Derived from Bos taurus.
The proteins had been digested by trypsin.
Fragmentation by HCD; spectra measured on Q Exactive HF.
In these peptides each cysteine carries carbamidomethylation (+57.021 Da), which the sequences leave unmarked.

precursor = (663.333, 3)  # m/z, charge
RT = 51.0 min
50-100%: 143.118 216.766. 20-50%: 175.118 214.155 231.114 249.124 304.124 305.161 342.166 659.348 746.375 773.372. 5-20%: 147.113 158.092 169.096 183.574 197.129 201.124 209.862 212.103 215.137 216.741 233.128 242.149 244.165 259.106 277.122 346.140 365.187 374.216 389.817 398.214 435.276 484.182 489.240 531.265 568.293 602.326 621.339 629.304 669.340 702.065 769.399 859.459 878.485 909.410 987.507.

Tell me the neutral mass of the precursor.
It comes to 1986.977 Da, via (m/z − 1.00728) × 3.

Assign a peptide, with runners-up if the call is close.
1. EFSSSLVNHQLSGIDQAR 0.99

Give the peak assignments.
y_1-NH3 at 158.09 | y_1 at 175.12 | a_2 at 249.12 | b_2-H2O at 259.11 | b_2 at 277.12 | b_3-H2O at 346.14 | y_7-NH3++ at 365.19 | y_3 at 374.22 | y_4 at 489.24 | y_5 at 602.33 | y_6 at 659.35 | y_12++ at 669.34 | y_7 at 746.38 | y_14++ at 769.40 | y_8 at 859.46 | y_9 at 987.51

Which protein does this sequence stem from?
HBS1-like protein (HBS1L, A0A3Q1M492), residues 61 to 78.

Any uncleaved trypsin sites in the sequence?
No.

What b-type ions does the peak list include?
b2.

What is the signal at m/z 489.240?
The signal at m/z 489.240 corresponds to y_4, namely the last 4 residues (DQAR), charge 1+.